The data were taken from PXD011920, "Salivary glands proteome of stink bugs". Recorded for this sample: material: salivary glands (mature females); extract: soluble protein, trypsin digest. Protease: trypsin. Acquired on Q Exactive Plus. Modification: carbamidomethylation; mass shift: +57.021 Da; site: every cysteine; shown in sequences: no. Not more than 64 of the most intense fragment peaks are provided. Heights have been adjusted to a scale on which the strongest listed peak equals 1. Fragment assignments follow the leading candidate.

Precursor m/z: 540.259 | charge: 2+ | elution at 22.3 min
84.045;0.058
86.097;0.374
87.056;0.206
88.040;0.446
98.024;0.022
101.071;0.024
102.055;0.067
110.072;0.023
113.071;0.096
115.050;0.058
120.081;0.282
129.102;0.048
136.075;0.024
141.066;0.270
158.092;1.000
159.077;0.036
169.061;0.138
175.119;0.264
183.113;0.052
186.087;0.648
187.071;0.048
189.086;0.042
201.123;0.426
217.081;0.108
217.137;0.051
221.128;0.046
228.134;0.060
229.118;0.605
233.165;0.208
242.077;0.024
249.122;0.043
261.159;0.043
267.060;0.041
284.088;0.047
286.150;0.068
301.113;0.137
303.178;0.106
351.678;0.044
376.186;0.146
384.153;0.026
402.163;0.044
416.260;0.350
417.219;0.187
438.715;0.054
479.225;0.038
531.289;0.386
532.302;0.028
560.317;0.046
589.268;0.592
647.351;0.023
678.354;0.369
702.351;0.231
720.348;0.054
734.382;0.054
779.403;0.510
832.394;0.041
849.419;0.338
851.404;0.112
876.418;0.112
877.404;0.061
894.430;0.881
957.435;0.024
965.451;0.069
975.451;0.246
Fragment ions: y(1) +R at 175.12, y(2) +Q at 303.18, y(3) +I at 416.26, y(4) +D at 531.29, y(5) +F at 678.35, y(6) +T at 779.40, y(7) +D at 894.43, b(2) +NA at 186.09, b(3) +D at 301.11, b(4) +T at 402.16, y(2)-NH3 at 286.15, y(7)-H2O at 876.42, y(7)-NH3 at 877.40, y(7)-H2O 2+ at 438.72, b(2)-NH3 at 169.06, b(3)-NH3 at 284.09, b(4)-H2O at 384.15, a(1) at 87.06, a(2) at 158.09, internal AD-CO at 159.08, internal AD at 187.07, internal DT-CO at 189.09, internal DT at 217.08, internal TF-CO at 221.13, internal TF at 249.12, Q-NH3 immonium at 84.05, L/I immonium at 86.10, D immonium at 88.04, Q immonium at 101.07, F immonium at 120.08
Best hit: NADTFDIQR
Confidence in the match: 0.99
Formula: C45H70N14O17
Cleavages seen: 7 of 8
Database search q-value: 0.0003
Measured neutral mass: 1078.503 Da
Likely also present: VEFIGDQNR, charge 2, m/z 539.27; its peaks: b(2) at 229.12, b(3) at 376.19, y(3) at 417.22, y(5) at 589.27, y(6) at 702.35, y(7) at 849.42